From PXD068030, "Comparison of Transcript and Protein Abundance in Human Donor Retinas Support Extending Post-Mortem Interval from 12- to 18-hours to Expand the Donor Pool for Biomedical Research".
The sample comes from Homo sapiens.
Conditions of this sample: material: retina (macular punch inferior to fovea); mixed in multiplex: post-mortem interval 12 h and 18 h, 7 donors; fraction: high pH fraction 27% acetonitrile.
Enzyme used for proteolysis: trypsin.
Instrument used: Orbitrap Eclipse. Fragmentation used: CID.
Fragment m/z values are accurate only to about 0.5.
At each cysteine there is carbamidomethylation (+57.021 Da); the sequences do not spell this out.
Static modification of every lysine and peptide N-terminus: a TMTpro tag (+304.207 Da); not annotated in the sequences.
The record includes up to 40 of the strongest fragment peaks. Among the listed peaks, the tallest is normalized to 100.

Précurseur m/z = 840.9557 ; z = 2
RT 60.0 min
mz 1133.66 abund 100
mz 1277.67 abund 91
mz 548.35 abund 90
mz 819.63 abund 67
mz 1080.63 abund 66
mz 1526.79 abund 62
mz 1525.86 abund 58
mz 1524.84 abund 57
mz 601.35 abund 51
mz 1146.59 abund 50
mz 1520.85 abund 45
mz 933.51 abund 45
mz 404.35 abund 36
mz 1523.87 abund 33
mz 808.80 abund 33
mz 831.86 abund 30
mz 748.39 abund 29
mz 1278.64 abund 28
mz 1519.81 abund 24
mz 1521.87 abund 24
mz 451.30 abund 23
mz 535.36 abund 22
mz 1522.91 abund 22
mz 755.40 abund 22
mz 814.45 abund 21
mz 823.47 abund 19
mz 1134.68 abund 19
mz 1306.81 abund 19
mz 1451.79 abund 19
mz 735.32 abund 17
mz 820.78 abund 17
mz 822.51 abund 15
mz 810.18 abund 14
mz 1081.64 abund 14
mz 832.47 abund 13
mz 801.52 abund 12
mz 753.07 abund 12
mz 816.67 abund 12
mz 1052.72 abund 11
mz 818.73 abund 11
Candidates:
#1 VMGNQVFPEVTR	90%
Mods: only the fixed ones; Calculated monoisotopic mass: 1679.8990 Da; Taxon: Homo sapiens; Neutral mass: 1679.897 Da
Peaks accounted for:
mz 1133.66 abund 100 "n/a"
mz 1277.67 abund 91 "y11+"
mz 548.35 abund 90 "n/a"
mz 819.63 abund 67 "n/a"
mz 1080.63 abund 66 "b7+"
mz 1526.79 abund 62 "n/a"
mz 1525.86 abund 58 "n/a"
mz 1524.84 abund 57 "n/a"
mz 601.35 abund 51 "y5+"
mz 1146.59 abund 50 "y10+"
mz 1520.85 abund 45 "n/a"
mz 933.51 abund 45 "b6+"
mz 404.35 abund 36 "b1+"
mz 1523.87 abund 33 "n/a"
mz 808.80 abund 33 "n/a"
mz 831.86 abund 30 "parent-H2O++"
mz 748.39 abund 29 "y6+"
mz 1278.64 abund 28 "y11+ M+1"
mz 1519.81 abund 24 "n/a"
mz 1521.87 abund 24 "n/a"
mz 451.30 abund 23 "n/a"
mz 535.36 abund 22 "b2+"
mz 1522.91 abund 22 "n/a"
mz 755.40 abund 22 "n/a"
mz 814.45 abund 21 "n/a"
mz 823.47 abund 19 "n/a"
mz 1134.68 abund 19 "n/a"
mz 1306.81 abund 19 "b9+"
mz 1451.79 abund 19 "n/a"
mz 735.32 abund 17 "n/a"
mz 820.78 abund 17 "n/a"
mz 822.51 abund 15 "n/a"
mz 810.18 abund 14 "n/a"
mz 1081.64 abund 14 "b7+ M+1"
mz 832.47 abund 13 "n/a"
mz 801.52 abund 12 "n/a"
mz 753.07 abund 12 "n/a"
mz 816.67 abund 12 "n/a"
mz 1052.72 abund 11 "n/a"
mz 818.73 abund 11 "n/a"